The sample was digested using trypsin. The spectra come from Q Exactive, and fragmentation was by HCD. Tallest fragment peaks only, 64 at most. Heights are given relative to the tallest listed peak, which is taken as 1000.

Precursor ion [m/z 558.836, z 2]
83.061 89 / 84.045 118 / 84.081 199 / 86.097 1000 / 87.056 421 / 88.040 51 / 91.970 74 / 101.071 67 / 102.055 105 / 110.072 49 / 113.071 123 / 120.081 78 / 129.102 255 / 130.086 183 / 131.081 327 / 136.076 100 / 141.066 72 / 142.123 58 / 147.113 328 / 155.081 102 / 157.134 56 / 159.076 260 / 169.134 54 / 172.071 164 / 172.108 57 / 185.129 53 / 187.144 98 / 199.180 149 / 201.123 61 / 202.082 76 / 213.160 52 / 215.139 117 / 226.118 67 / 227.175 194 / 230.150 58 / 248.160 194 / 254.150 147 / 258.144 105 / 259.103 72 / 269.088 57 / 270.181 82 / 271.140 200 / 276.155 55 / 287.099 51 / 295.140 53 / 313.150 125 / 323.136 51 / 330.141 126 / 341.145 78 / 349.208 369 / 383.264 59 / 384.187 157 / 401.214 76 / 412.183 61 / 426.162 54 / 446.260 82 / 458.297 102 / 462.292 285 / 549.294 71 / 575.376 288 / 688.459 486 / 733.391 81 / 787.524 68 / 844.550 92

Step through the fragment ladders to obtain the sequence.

The precursor appears at m/z 558.836 with charge 2+; its neutral mass is 1115.657 Da.

y ladder (C-terminus first), start = water + proton (19.018):
y1 147.113: +128.095 = K
y2 248.160: +101.047 = T
y3 349.208: +101.048 = T
y4 462.292: +113.084 = L/I
y5 575.376: +113.084 = L/I
y6 688.459: +113.083 = L/I
y7 787.524: +99.065 = V
y8 844.550: +57.026 = G
The last y ion falls 272.11 short of MH+, which corresponds to an unresolved gap

The b ions, taken from the N-terminus, build up from a proton (1.007):
b2 159.076: +158.069 = tentatively A + S, or G + T, order unknown
b4 330.141: +171.065 = tentatively G + N, order unknown

Between the cleavages of b 159.076 and y 844.550, by the precursor mass: 114.05 = N

The steps fix [158.069 Da]NGVLLLTTK, where a mass stands for residues that they leave open. Any L could be I.

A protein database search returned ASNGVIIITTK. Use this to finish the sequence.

AS weighs 158.069, for the gap of 158.069.
Its calculated mass is 1115.655 Da, and the precursor gives 1115.657.

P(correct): 95%
Peak identities: 147.113 -> y1+, 248.160 -> y2+, 349.208 -> y3+, 462.292 -> y4+, 575.376 -> y5+, 688.459 -> y6+, 787.524 -> y7+, 844.550 -> y8+, 159.076 -> b2+, 330.141 -> b4+, 129.102 -> y1-H2O+, 130.086 -> y1-NH3+, 230.150 -> y2-H2O+, 141.066 -> b2-H2O+, 412.183 -> b5-NH3+, 131.081 -> a2+, 172.071 -> NG internal, 187.144 -> IT-CO internal, 199.180 -> II-CO internal, 202.082 -> SN internal, 213.160 -> VI internal, 215.139 -> IT internal, 227.175 -> II internal, 259.103 -> SNG internal, 270.181 -> GVI internal, 271.140 -> NGV internal, 383.264 -> GVII internal, 84.081 -> imm. K-NH3, 86.097 -> imm. L/I, 87.056 -> imm. N